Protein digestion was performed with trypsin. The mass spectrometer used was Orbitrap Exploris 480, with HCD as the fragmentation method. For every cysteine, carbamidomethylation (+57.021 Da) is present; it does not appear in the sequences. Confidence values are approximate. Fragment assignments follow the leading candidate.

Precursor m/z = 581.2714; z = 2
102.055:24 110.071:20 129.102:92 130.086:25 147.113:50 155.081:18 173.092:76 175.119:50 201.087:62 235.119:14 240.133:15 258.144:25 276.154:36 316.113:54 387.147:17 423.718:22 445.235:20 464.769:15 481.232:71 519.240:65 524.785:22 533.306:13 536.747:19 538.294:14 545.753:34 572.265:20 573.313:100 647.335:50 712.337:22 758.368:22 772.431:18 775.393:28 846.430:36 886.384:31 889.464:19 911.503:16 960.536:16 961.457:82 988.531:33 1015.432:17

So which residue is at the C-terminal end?
Lysine, K.

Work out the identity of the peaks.
mz,ion
147.113,y1 +K
276.154,y2 +E
519.240,y5 +GGE
647.335,y6 +K
775.393,y7 +Q
846.430,y8 +A
423.718,y8(2+)
961.457,y9 +D
481.232,y9(2+)
545.753,y10(2+) +E
201.087,b2 +AE
316.113,b3 +D
387.147,b4 +A
886.384,b9
1015.432,b10 +E
129.102,y1-H2O
130.086,y1-NH3
258.144,y2-H2O
758.368,y7-NH3
536.747,y10-H2O(2+)
173.092,a2
572.265,precursor-H2O(2+)
102.055,imm. E

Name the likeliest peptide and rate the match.
AEDAQKGGEEK
Est. probability: 99%
Alternative assignments: none

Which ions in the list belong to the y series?
y1, y2, y5, y6, y7, y8, y9 and y10.

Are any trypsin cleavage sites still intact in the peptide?
Yes; the enzyme missed 1, after K6.

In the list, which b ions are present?
b2, b3, b4, b9 and b10.

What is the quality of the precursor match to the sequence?
Theoretical m/z = 581.2727, thus error = -2.3 ppm.